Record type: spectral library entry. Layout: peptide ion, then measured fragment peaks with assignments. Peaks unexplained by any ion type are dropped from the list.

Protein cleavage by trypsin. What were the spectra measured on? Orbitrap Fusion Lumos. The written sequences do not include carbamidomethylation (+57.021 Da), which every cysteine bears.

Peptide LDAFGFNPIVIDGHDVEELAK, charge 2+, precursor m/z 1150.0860
218.149 / 11 "y2"
229.118 / 24 "b2"
300.154 / 22 "b3"
325.186 / 14 "internal NPI"
391.160 / 16 "internal DAFG"
409.182 / 11 "internal GHDV"
425.141 / 10 "internal DGHD"
688.381 / 10 "y6"
803.410 / 18 "y7"
940.467 / 10 "y8"
997.489 / 53 "y9"
1112.517 / 40 "y10"
1225.596 / 51 "y11"
1324.667 / 29 "y12"
1534.802 / 100 "y14"
1648.841 / 15 "y15"
Estimated probability: 99%

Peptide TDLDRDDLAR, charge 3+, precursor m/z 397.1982
86.096 / 100 "immonium L/I"
175.119 / 92 "y1"
359.241 / 38 "y3"
745.396 / 54 "y6"
973.508 / 75 "y8"
1088.535 / 47 "y9"
Estimated probability: 99%

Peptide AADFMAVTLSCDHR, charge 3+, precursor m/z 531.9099
143.082 / 16 "b2"
175.119 / 13 "y1"
183.113 / 8 "internal VT-H2O"
201.123 / 9 "internal VT"
203.085 / 7 "internal MA"
205.101 / 25 "y3-H2O²⁺"
235.108 / 15 "internal DF-CO"
258.109 / 14 "b3"
263.103 / 17 "internal DF"
279.117 / 7 "internal FM"
312.178 / 37 "y2"
394.144 / 15 "internal DFM"
465.181 / 12 "internal ADFM"
587.240 / 6 "y4"
674.268 / 48 "y5"
787.355 / 31 "y6"
888.400 / 100 "y7"
987.468 / 47 "y8"
1058.506 / 45 "y9"
1189.544 / 14 "y10"
Estimated probability: 99%

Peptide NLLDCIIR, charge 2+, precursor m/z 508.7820
175.119 / 9 "y1"
200.140 / 48 "a2"
228.135 / 11 "b2"
271.177 / 3 "y2-NH3"
276.066 / 2 "internal DC"
288.204 / 3 "y2"
324.193 / 2 "b3-NH3"
341.219 / 5 "b3"
389.150 / 6 "internal LDC"
401.288 / 4 "y3"
502.234 / 2 "internal LLDC"
561.318 / 32 "y4"
659.321 / 2 "y5-NH3"
676.345 / 54 "y5"
772.405 / 2 "y6-NH3"
789.429 / 100 "y6"
902.513 / 3 "y7"
Estimated probability: 99%

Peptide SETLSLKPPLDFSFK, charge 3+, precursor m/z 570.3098
147.113 / 4 "y1"
183.149 / 6 "internal PL-CO"
187.144 / 8 "internal TL-CO"
189.087 / 15 "a2"
211.144 / 5 "internal PL"
215.139 / 4 "internal TL"
217.082 / 14 "b2"
242.186 / 3 "internal LK"
284.160 / 5 "internal TLS-H2O"
294.181 / 6 "y2"
300.119 / 5 "b3-H2O"
302.171 / 4 "internal TLS"
318.130 / 5 "b3"
326.171 / 3 "internal PLD"
423.223 / 7 "internal PPLD"
528.282 / 6 "y4"
643.310 / 5 "y5"
657.325 / 3 "internal PPLDFS"
756.395 / 3 "y6"
853.444 / 21 "y7"
932.487 / 6 "y8-H2O"
950.496 / 100 "y8"
1078.590 / 12 "y9"
1278.708 / 8 "y11"
1391.795 / 3 "y12"
1492.836 / 5 "y13"
Estimated probability: 99%